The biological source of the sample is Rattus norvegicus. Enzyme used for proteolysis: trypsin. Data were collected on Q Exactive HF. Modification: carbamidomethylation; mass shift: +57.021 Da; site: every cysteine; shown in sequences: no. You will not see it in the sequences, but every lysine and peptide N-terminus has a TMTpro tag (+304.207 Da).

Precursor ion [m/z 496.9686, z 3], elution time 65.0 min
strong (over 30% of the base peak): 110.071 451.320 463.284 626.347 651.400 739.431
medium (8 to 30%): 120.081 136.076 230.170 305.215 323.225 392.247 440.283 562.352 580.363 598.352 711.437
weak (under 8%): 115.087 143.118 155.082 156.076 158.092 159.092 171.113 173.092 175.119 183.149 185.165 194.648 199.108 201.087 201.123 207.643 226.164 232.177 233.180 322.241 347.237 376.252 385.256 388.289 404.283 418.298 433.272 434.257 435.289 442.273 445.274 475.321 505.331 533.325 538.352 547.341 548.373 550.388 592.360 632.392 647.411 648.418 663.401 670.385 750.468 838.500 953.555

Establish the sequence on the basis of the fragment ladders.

Charge 3+ and m/z 496.9686 put the neutral mass of the precursor at 1487.884 Da.

y series (read from the C-terminus; start 19.018, water plus a proton):
y1 451.320: +432.302 = K(+304.21)
y2 580.363: +129.043 = E
y3 651.400: +71.037 = A
y4 750.468: +99.068 = V
Last y ion to MH+: 738.42 = a gap that this step does not resolve

b-ion ladder, read starting at the N-terminus, from a single proton (1.007):
b1 392.247: +391.240 = S with the terminal +304.21
b2 463.284: +71.037 = A
b3 626.347: +163.063 = Y
b4 739.431: +113.084 = L/I
b5 838.500: +99.069 = V
What is left from the last b ion to MH+ less water: 632.38 = a gap that this step does not resolve

The match is SAYLVAEK (calculated mass 1487.884 Da). The steps do not tell L from I, so the letters chosen there are not shown by the ladders.

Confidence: secure
Ion assignments:
136.076,Y immonium
143.118,internal VA-CO
171.113,internal VA
173.092,internal AE-CO
201.087,internal AE
226.164,y1++
305.215,whole tag
392.247,b1+
435.289,a2+
445.274,b2-H2O+
451.320,y1+
463.284,b2+
562.352,y2-H2O+
580.363,y2+
598.352,a3+
626.347,b3+
651.400,y3+
711.437,a4+
739.431,b4+
750.468,y4+
838.500,b5+